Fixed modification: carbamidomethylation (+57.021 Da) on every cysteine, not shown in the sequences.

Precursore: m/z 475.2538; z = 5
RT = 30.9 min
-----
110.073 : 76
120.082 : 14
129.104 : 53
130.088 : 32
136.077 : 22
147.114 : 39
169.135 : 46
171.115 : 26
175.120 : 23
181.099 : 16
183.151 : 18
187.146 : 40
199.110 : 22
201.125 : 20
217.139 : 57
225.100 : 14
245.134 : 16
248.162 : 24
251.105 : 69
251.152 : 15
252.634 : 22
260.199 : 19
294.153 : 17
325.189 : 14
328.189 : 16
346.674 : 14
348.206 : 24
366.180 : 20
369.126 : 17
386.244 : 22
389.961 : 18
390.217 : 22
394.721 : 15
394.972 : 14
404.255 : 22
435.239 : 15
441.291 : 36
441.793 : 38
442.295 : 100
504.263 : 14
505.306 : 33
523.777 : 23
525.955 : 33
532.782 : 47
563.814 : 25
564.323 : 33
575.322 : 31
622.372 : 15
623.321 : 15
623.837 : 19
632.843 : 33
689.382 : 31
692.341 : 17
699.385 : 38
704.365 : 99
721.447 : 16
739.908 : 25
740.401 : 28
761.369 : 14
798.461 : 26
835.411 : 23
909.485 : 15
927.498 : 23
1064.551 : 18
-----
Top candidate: PIHSSTSSPTISIHEVGHTGVTK (confidence 0.99)
Calculated monoisotopic mass: 2371.2132 Da
Matched intensity: 44%
Bonds covered: 15 of 22
Protein's organism: Homo sapiens
Neutral mass: 2371.233 Da
Peaks accounted for: 110.073: immonium H | 129.104: y1-H2O | 130.088: y1-NH3 | 147.114: y1 | 183.151: a2 | 248.162: y2 | 252.634: b5-H2O++ | 346.674: b7-H2O++ | 348.206: b3 | 366.180: int(HEV) | 386.244: y4-H2O | 404.255: y4 | 435.239: b4 | 504.263: b5-H2O | 505.306: y5 | 523.777: y10-H2O++ | 525.955: y15+++ | 532.782: y10++ | 623.321: b6 | 623.837: y12-H2O++ | 632.843: y12++ | 689.382: y13++ | 692.341: b7-H2O | 699.385: y7 | 739.908: y14++ | 798.461: y8 | 909.485: y9-H2O | 927.498: y9 | 1064.551: y10

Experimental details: Sample species: Homo sapiens. Protein cleavage by trypsin. Fragmentation | HCD.